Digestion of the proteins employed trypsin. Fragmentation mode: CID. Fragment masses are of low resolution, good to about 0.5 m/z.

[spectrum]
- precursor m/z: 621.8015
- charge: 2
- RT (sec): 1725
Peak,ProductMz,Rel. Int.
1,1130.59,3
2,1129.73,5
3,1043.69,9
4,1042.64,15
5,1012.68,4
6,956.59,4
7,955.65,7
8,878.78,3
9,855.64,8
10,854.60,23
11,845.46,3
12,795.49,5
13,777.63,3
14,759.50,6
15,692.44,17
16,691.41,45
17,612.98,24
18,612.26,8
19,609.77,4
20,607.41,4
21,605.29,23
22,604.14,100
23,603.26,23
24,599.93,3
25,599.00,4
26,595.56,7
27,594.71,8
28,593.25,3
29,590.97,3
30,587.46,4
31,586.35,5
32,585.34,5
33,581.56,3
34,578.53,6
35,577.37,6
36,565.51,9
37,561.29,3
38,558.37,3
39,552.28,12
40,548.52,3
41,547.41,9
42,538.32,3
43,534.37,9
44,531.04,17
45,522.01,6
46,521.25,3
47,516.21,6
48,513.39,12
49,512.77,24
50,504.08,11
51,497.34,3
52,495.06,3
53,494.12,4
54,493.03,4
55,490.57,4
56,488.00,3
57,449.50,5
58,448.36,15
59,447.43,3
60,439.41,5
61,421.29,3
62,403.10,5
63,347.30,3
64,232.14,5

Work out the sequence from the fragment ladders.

Precursor m/z 621.8015 at 2+ works out to 1241.588 Da neutral mass.

The y series is read from the C-terminus and starts from water plus a proton (19.018):
y2 232.14: +213.12 = possibly G + R, or N + V
y3 347.30: +115.16 = D
y4 448.36: +101.06 = T
y5 547.41: +99.05 = V
y6 604.14: +56.73 = G
y7 691.41: +87.27 = S
y8 854.60: +163.19 = Y
y9 955.65: +101.05 = T
y10 1042.64: +86.99 = S
y11 1129.73: +87.09 = S
From the end of the y ladder to the whole peptide (MH+): 112.87 = L/I

b fragments, read from the N-terminus, starting with one proton (1.007):
b? 552.28: +551.27 = a gap that this step does not resolve
b? 795.49: +243.21 = possibly D + K/Q, or E + N, or G + W, or R + S

Together the steps give LSSTYSGVTD<213.12>, with each open stretch written as its mass. Read L as L or I.

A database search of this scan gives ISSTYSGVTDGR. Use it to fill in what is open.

GR weighs 213.123, for the gap of 213.12.
The whole peptide comes to 1241.589 Da, against 1241.588 measured.

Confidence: secure, 99%
Peak identities:
y2: 232.14
y3: 347.30
y4: 448.36
y4 13C: 449.50
y10^2+: 522.01
b5-H2O: 534.37
y5: 547.41
y5 13C: 548.52
b5: 552.28
y11^2+: 565.51
y6: 604.14
y6 13C: 605.29
prec-H2O^2+: 612.98
y7: 691.41
y7 13C: 692.44
b8-H2O: 777.63
b8: 795.49
y8: 854.60
y8 13C: 855.64
y9: 955.65
y9 13C: 956.59
y10: 1042.64
y10 13C: 1043.69
y11: 1129.73
y11 13C: 1130.59